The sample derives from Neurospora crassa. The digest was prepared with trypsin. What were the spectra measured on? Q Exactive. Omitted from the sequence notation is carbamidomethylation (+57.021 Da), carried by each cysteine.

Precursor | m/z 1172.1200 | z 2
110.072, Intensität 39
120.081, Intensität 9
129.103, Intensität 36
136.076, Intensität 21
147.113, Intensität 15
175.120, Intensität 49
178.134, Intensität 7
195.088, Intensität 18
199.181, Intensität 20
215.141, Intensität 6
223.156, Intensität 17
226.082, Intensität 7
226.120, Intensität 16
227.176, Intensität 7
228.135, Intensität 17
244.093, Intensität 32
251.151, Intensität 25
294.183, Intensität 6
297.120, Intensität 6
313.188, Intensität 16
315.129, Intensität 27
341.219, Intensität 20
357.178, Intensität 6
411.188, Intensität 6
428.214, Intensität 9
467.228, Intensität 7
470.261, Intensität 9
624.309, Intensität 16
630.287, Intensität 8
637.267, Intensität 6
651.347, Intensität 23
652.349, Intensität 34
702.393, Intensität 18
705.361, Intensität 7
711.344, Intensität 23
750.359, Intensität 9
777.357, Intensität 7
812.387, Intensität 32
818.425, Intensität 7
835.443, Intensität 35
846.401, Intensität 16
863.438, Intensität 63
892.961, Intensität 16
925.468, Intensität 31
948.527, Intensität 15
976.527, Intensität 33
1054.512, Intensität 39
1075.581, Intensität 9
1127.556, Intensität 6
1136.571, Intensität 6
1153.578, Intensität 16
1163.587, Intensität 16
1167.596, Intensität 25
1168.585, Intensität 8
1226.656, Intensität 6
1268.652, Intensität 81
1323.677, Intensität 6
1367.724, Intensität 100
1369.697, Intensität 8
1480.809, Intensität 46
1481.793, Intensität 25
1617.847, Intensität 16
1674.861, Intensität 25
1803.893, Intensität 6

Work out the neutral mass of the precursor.
Neutral mass = 2 × (m/z − 1.00728) = 2342.225 Da.

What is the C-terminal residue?
R, arginine.

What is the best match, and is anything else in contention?
LLNEAQGHIVTLEITSGQTYR
Reliability: 99%
Close rivals: none

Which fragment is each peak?
imm H = 110.07; imm Y = 136.08; y1 = 175.12; int(GH) = 195.09; a2 = 199.18; int(TL) = 215.14; int(HI-CO) = 223.16; int(NE-H2O) = 226.08; b2 = 227.18; int(LN) = 228.14; int(NE) = 244.09; int(HI) = 251.15; int(NEA-H2O) = 297.12; int(NEA) = 315.13; b3 = 341.22; int(LNE) = 357.18; int(LNEA) = 428.21; b4 = 470.26; y5 = 624.31; b6-H2O = 651.35; y6 = 711.34; y7 = 812.39; a8 = 835.44; b8-NH3 = 846.40; b8 = 863.44; y16-H2O++ = 892.96; y8 = 925.47; a9 = 948.53; b9 = 976.53; y9 = 1054.51; b10 = 1075.58; precursor-NH3++ = 1163.59; y10 = 1167.60; y11 = 1268.65; y12 = 1367.72; y13 = 1480.81; y14 = 1617.85; y15 = 1674.86

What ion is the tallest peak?
m/z 1367.724 is identified as y12, representing the last 12 residues (VTLEITSGQTYR), charge 1+.

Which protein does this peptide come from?
Small nuclear ribonucleoprotein Sm D3 (NCU03625, Q1K7Q8), residues 11 to 31.